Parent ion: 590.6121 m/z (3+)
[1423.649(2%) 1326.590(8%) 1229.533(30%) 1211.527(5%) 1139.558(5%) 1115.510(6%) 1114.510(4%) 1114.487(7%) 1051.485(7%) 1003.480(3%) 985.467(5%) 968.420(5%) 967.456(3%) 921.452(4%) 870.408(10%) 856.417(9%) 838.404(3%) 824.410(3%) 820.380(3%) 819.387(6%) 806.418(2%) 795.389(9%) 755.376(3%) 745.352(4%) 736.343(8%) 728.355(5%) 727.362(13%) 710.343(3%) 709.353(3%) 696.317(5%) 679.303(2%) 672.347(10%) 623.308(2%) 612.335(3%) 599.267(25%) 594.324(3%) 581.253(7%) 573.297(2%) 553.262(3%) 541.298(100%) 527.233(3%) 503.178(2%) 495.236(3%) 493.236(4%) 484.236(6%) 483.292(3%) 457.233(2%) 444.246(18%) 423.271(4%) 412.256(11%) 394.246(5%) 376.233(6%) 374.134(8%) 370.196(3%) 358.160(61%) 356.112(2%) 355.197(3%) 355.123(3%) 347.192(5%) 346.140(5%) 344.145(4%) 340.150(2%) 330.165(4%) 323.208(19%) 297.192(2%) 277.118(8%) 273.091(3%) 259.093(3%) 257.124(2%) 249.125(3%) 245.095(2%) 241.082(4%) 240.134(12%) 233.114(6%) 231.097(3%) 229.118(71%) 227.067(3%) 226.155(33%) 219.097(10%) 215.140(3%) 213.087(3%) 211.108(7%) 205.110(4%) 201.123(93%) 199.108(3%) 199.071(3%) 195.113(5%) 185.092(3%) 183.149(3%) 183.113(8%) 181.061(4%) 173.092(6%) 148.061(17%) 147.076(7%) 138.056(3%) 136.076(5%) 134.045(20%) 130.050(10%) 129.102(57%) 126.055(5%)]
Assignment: [-17.0265]-QDFEKPKEEDPPKAE
ID confidence: near certain, 99%
Molecular formula: C78H116N18O29
Theoretical neutral mass: 1768.8156 Da
Mass error: -0.6 ppm
Bonds covered: 12 of 14
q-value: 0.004
Order not shown by the fragments: Q1-D2, P6-K7
Fragment annotation: y1-H2O at 130.05, y1 at 148.06, a2 at 199.07, y2 at 219.10, b2 at 227.07, internal PKA at 297.19, internal PPK at 323.21, y3-NH3 at 330.17, a3 at 346.14, y3 at 347.19, internal EKP at 355.20, b3 at 374.13, internal PPKA at 394.25, y4 at 444.25, internal EKPK at 483.29, b8-H2O++ at 484.24, b8++ at 493.24, b4 at 503.18, y5 at 541.30, internal PKEED at 599.27, internal PKEEDP at 696.32, b7-H2O at 838.40, b7 at 856.42, b8-H2O at 967.46, b8 at 985.47, b9 at 1114.51, y10 at 1139.56, b10-H2O at 1211.53, b10 at 1229.53, b11 at 1326.59, b12 at 1423.65

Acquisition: Sample from Homo sapiens. Recorded for this sample: material: tooth enamel (archaeological remains). No protease digestion was performed before the peptides were measured. Source instrument: Q Exactive.